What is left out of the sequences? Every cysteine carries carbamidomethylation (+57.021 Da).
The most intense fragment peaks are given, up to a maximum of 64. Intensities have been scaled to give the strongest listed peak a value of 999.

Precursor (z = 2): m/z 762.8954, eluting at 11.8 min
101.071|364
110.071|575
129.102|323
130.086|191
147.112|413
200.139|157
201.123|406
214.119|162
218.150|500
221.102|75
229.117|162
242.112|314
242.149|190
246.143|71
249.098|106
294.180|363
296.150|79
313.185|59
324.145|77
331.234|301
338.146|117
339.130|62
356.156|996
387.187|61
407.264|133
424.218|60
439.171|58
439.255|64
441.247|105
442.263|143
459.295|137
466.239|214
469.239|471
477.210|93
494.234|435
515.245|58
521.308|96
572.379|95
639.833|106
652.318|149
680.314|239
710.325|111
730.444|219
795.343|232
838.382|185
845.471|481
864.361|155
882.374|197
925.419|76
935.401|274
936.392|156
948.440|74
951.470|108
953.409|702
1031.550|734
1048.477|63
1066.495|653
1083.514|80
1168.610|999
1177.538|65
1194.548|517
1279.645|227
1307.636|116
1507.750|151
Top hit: DLQHWDSALQLAK (99%)
Modified residues: none; Formula: C68H105N19O21; Monoisotopic mass: 1523.7732 Da; Error: +2.0 ppm; Bonds covered: 11 of 12; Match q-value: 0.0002; Order taken from the database: D1-L2
Annotated peaks: 101.071 is immonium Q; 110.071 is immonium H; 129.102 is y1-H2O+; 130.086 is y1-NH3+; 147.112 is y1+; 200.139 is y2-H2O+; 201.123 is a2+; 218.150 is y2+; 229.117 is b2+; 242.149 is int(LQ); 296.150 is int(HW-CO); 313.185 is int(ALQ); 324.145 is int(HW); 331.234 is y3+; 387.187 is int(DSAL); 439.171 is int(HWD); 442.263 is y4-NH3+; 459.295 is y4+; 466.239 is a4+; 477.210 is b8++; 494.234 is b4+; 572.379 is y5+; 639.833 is y11-H2O++; 652.318 is a5+; 680.314 is b5+; 730.444 is y7+; 795.343 is b6+; 845.471 is y8+; 864.361 is b7-H2O+; 882.374 is b7+; 925.419 is a8+; 935.401 is b8-H2O+; 953.409 is b8+; 1031.550 is y9+; 1048.477 is b9-H2O+; 1066.495 is b9+; 1168.610 is y10+; 1194.548 is b10+; 1279.645 is y11-NH3+; 1307.636 is b11+

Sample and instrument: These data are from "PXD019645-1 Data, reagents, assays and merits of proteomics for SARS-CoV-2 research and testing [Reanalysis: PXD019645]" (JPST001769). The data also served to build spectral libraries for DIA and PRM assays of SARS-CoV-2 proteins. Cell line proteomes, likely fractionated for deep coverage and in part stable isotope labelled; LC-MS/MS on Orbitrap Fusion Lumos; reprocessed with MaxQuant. Digestion of the proteins employed trypsin. Analysis was carried out on Orbitrap Fusion Lumos.